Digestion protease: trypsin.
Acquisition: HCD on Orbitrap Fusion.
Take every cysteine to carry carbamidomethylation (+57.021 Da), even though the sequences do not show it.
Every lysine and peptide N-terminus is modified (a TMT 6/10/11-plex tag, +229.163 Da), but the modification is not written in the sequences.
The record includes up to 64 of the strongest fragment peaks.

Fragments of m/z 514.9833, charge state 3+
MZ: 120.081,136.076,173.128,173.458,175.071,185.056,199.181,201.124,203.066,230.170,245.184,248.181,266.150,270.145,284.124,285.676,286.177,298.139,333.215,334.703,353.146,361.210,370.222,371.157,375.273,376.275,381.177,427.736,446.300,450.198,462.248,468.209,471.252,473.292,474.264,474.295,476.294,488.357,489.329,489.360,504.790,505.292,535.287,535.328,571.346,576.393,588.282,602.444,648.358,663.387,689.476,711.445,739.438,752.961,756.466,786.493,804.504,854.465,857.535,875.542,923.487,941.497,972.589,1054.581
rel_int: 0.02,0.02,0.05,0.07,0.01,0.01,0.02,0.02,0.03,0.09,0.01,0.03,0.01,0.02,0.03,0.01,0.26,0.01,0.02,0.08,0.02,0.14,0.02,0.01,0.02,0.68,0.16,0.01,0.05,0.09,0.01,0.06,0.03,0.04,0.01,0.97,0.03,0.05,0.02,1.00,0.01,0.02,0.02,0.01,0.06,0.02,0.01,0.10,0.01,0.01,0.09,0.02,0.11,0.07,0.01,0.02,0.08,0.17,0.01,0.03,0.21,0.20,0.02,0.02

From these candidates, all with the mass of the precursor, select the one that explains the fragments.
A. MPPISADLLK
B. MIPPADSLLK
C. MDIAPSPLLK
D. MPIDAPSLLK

B
The matched b and y ions number 8 for A, 16 for B, 7 for C and 11 for D.

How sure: 0.99
Peak assignments:
173.128  int(SL-CO)
175.071  int(DS-CO)
185.056  int(DS-H2O)
201.124  int(SL)
203.066  int(DS)
230.170  cleaved tag
245.184  y2++
266.150  int(PPA)
284.124  int(PAD)
333.215  a1
361.210  b1
371.157  int(PADS)
376.275  y1
381.177  int(PPAD)
446.300  a2
468.209  int(PPADS)
474.295  b2
489.360  y2
535.328  y8++
571.346  b3
602.444  y3
689.476  y4
711.445  a5
739.438  b5
786.493  y5-H2O
804.504  y5
854.465  b6
857.535  y6-H2O
875.542  y6
923.487  b7-H2O
941.497  b7
972.589  y7
1054.581  b8